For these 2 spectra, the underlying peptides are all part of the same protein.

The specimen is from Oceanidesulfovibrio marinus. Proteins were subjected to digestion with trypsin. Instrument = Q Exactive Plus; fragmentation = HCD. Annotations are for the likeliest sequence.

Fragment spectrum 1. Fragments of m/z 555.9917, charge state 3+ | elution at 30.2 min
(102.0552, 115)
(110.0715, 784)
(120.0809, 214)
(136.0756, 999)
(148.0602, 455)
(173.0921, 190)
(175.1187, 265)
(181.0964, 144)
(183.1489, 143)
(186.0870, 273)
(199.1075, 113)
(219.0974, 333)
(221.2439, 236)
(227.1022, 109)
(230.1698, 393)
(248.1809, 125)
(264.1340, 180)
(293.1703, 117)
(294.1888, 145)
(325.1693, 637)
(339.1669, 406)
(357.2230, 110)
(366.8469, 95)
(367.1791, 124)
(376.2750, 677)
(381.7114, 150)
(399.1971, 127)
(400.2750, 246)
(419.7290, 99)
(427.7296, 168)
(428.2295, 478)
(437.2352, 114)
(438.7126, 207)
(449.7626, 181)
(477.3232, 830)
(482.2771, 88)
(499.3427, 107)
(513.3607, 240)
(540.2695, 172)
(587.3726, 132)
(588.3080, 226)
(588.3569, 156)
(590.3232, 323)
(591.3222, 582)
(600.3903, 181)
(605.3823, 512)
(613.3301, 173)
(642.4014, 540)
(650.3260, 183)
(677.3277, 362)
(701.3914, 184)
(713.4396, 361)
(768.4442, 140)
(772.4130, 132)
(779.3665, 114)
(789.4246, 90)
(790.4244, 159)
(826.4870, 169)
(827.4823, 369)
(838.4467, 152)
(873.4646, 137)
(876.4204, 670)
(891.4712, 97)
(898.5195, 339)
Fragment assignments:
| m/z | ion |
|---|---|
| 102.0552 | imm. E |
| 136.0756 | imm. Y |
| 230.1698 | intact tag |
| 294.1888 | y3-H2O(2+) |
| 376.2750 | y1 |
| 400.2750 | b2 |
| 477.3232 | y2 |
| 513.3607 | b3 |
| 587.3726 | y3-H2O |
| 588.3569 | y3-NH3 |
| 605.3823 | y3 |
| 642.4014 | b4 |
| 713.4396 | b5 |
| 768.4442 | y4 |
| 827.4823 | b6 |
| 898.5195 | b7 |
Rank 1: [TMT6plex]-AVLEANAYQTK[TMT6plex] (99%)

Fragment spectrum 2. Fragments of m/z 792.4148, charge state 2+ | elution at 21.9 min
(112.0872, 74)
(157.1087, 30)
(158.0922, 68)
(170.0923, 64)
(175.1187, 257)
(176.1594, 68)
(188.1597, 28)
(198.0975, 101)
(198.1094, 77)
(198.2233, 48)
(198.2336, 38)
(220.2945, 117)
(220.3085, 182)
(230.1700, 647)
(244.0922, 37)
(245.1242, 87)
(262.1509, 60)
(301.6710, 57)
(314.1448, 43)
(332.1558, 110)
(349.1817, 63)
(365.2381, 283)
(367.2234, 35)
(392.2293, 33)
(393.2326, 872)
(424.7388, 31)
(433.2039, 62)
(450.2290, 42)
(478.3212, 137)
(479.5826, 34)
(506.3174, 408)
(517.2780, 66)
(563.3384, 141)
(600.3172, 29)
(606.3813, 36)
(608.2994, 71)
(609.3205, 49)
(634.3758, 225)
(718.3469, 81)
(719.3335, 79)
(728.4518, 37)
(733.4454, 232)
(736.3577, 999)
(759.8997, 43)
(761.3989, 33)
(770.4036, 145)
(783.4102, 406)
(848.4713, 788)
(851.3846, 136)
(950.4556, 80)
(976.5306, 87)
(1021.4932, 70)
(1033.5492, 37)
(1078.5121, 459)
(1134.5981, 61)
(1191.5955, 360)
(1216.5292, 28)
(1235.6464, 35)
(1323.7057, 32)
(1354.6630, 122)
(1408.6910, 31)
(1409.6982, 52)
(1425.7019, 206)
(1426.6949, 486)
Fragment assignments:
| m/z | ion |
|---|---|
| 112.0872 | imm. R-NH3 |
| 157.1087 | y1-H2O |
| 158.0922 | y1-NH3 |
| 175.1187 | y1 |
| 230.1700 | intact tag |
| 244.0922 | int. DQ |
| 245.1242 | y2-NH3 |
| 262.1509 | y2 |
| 332.1558 | y3-NH3 |
| 349.1817 | y3 |
| 365.2381 | a1 |
| 393.2326 | b1 |
| 433.2039 | y4-NH3 |
| 450.2290 | y4 |
| 478.3212 | a2 |
| 506.3174 | b2 |
| 563.3384 | b3 |
| 606.3813 | a4 |
| 608.2994 | y6 |
| 634.3758 | b4 |
| 718.3469 | y7-H2O |
| 719.3335 | y7-NH3 |
| 733.4454 | b5 |
| 736.3577 | y7 |
| 783.4102 | p-H2O(2+) |
| 848.4713 | b6 |
| 851.3846 | y8 |
| 950.4556 | y9 |
| 976.5306 | b7 |
| 1021.4932 | y10 |
| 1033.5492 | b8 |
| 1078.5121 | y11 |
| 1134.5981 | b9 |
| 1191.5955 | y12 |
| 1235.6464 | b10 |
| 1409.6982 | b12 |
Rank 1: [TMT6plex]-YIGAVDQGTTSSR (99%)

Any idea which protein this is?
Glycerol kinase (glpK, A0A6P1ZDV8).

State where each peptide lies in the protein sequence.
YIGAVDQGTTSSR (4-16), AVLEANAYQTK (384-394).

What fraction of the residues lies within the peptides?
24 of 503 amino acid residues (5%).